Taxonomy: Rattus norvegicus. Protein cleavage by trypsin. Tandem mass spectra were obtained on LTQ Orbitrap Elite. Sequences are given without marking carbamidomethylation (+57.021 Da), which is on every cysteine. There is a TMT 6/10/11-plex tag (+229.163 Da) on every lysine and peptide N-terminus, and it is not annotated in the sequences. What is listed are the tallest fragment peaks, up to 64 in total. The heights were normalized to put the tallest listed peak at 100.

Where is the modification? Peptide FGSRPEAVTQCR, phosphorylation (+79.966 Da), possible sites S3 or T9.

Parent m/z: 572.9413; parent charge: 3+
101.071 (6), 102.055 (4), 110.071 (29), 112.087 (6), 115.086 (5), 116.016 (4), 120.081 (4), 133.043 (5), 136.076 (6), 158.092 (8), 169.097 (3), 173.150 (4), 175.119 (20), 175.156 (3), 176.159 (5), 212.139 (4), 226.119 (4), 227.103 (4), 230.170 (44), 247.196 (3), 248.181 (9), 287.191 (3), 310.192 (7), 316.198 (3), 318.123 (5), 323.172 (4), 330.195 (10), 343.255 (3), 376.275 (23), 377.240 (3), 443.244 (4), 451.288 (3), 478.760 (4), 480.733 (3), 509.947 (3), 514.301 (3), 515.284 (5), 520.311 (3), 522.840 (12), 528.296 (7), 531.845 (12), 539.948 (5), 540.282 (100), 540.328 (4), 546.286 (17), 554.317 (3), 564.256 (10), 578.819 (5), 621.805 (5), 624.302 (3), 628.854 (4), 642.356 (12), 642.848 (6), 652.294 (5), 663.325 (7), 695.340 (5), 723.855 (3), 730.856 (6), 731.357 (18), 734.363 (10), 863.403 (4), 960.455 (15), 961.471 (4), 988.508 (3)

It sits on S3: FGS(+79.97)RPEAVTQCR. The ions y4 at 564.256, y6 at 734.363 and y8 at 960.455 fit S3 and not T9.

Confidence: 0.99
Peak assignments:
| m/z | ion |
|---|---|
| 175.119 | y1 +R |
| 564.256 | y4 +TQC |
| 663.325 | y5 +V |
| 734.363 | y6 +A |
| 863.403 | y7 +E |
| 960.455 | y8 +P |
| 480.733 | y8 2+ |
| 377.240 | b1 +F |
| 158.092 | y1-NH3 |
| 318.123 | y2-NH3 |
| 621.805 | y11-H3PO4 2+ |
| 330.195 | b4-H3PO4 2+ |
| 443.244 | b6-H3PO4 2+ |
| 478.760 | b7-H3PO4 2+ |
| 528.296 | b8-H3PO4 2+ |
| 578.819 | b9-H3PO4 2+ |
| 642.848 | b10-H3PO4 2+ |
| 540.282 | precursor-H3PO4 3+ |
| 227.103 | int(PE) |
| 101.071 | imm Q |
| 102.055 | imm E |
| 112.087 | imm R-NH3 |
| 120.081 | imm F |
| 133.043 | imm C(cam) |
| 230.170 | intact tag |